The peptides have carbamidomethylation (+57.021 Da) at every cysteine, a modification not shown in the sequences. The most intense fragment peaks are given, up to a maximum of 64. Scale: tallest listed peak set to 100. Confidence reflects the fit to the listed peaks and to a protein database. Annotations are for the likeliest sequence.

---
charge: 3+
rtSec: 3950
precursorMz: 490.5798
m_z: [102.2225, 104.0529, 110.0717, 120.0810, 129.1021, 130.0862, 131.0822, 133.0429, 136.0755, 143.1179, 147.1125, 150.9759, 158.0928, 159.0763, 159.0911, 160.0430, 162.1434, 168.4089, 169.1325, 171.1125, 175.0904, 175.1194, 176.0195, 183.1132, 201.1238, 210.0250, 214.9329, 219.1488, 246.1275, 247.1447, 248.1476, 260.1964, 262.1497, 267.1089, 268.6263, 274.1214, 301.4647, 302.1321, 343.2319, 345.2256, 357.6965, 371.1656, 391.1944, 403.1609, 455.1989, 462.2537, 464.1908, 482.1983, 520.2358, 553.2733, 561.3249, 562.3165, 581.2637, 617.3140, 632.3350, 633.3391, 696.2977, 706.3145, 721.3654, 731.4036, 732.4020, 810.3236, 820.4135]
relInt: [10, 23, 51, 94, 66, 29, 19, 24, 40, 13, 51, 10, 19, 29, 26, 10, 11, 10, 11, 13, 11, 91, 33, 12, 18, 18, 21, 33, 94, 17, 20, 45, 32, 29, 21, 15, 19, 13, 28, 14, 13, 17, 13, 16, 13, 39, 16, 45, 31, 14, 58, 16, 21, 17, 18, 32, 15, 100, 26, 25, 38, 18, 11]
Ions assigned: 147.1125 = y1, 260.1964 = y2, 462.2537 = y4, 561.3249 = y5, 267.1089 = b2, 482.1983 = b4, 581.2637 = b5, 696.2977 = b6, 810.3236 = b7, 455.1989 = b8++, 129.1021 = y1-H2O, 130.0862 = y1-NH3, 464.1908 = b4-H2O, 553.2733 = a5, 302.1321 = internal VSD, 110.0717 = Imm-H
Assignment: HESQVDNVVSDLK (confidence 0.99)
Modified residues: none
Elemental formula: C61H100N18O24
Error: +1.2 ppm
Observed mass: 1468.718 Da
Order taken from the database: H1-E2, S3-Q4, S10-D11

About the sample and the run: Material from Sus scrofa domesticus was analysed. The protease used was trypsin. These are HCD spectra acquired on Q Exactive HF.